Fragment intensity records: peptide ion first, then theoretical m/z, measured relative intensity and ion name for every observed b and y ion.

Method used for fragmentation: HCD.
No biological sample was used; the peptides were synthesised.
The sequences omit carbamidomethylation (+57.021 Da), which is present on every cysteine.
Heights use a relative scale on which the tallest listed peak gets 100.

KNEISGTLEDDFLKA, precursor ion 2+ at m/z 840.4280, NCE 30
218.150 100 y2
243.145 17 b2
331.234 20 y3
372.188 22 b3
422.232 3 b8^2
478.302 19 y4
485.272 27 b4
486.753 2 b9^2
572.304 11 b5
593.329 18 y5
601.780 8 b11^2
629.325 5 b6
675.315 3 b12^2
708.356 12 y6
730.373 13 b7
795.904 3 b14^2
837.399 11 y7
843.457 14 b8
950.483 10 y8
972.500 9 b9
1051.531 6 y9
1087.527 10 b10
1108.552 19 y10
1195.584 44 y11
1202.554 30 b11
1308.668 14 y12
1349.622 17 b12
1437.711 4 y13
1462.706 10 b13
1551.754 1 y14

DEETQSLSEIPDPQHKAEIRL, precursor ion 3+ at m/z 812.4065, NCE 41
132.102 3 y1
245.077 77 b2
288.203 14 y2
374.119 20 b3
401.287 35 y3
433.764 19 y7^2
475.167 6 b4
530.330 9 y4
546.320 57 y9^2
601.367 32 y5
652.359 24 y11^2
729.462 32 y6
866.521 37 y7
994.579 6 y8
1091.632 100 y9
1206.659 5 y10
1303.712 26 y11

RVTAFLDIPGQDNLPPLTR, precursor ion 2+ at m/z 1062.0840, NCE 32
175.119 18 y1
583.356 15 y5
803.441 100 b7
810.483 38 y7
916.525 14 b8
1053.569 51 y9
1207.643 30 y11
1313.685 32 b12
1320.727 77 y12
1540.812 11 b14

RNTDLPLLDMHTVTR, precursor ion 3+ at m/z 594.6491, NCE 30
175.119 17 y1
276.167 3 y2
300.659 3 b5^2
307.174 24 y5^2
349.185 38 b6^2
372.695 28 y6^2
375.235 11 y3
405.727 7 b7^2
430.208 11 y7^2
462.269 2 b8^2
476.283 44 y4
486.750 14 y8^2
487.226 39 b4
519.783 2 b9^2
591.819 17 y10^2
600.310 100 b5
613.342 41 y5
648.361 3 y11^2
653.832 6 b11^2
704.356 2 b12^2
744.382 25 y6
810.447 58 b7
813.419 3 y14^2
859.409 60 y7
923.531 4 b8
972.493 31 y8
1038.558 50 b9
1085.577 9 y9
1169.598 21 b10

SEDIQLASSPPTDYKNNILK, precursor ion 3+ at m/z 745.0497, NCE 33
147.113 7 y1
217.082 28 b2
260.197 12 y2
332.109 84 b3
373.281 1 y3
445.193 11 b4
446.766 1 y7^2
487.324 1 y4
554.803 1 y9^2
573.251 7 b5
601.367 6 y5
603.330 13 y10^2
651.856 100 y11^2
695.372 12 y12^2
729.462 3 y6
738.888 8 y13^2
757.373 1 b7
774.407 15 y14^2
830.949 9 y15^2
892.525 10 y7
894.978 3 y16^2
931.437 1 b9
1007.552 4 y8
1108.600 5 y9
1205.652 20 y10
1302.705 24 y11
1389.737 3 y12
1476.769 3 y13

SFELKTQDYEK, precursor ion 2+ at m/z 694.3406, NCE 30
147.113 34 y1
235.108 89 b2
276.155 17 y2
364.150 100 b3
439.219 44 y3
456.227 8 y7^2
475.235 2 b8^2
477.234 19 b4
512.769 29 y8^2
554.246 16 y4
577.290 33 y9^2
605.329 3 b5
650.825 22 y10^2
682.304 17 y5
706.377 9 b6
783.352 97 y6
834.436 6 b7
911.447 89 y7
949.463 29 b8
1024.531 56 y8
1112.526 7 b9
1153.573 41 y9
1241.568 9 b10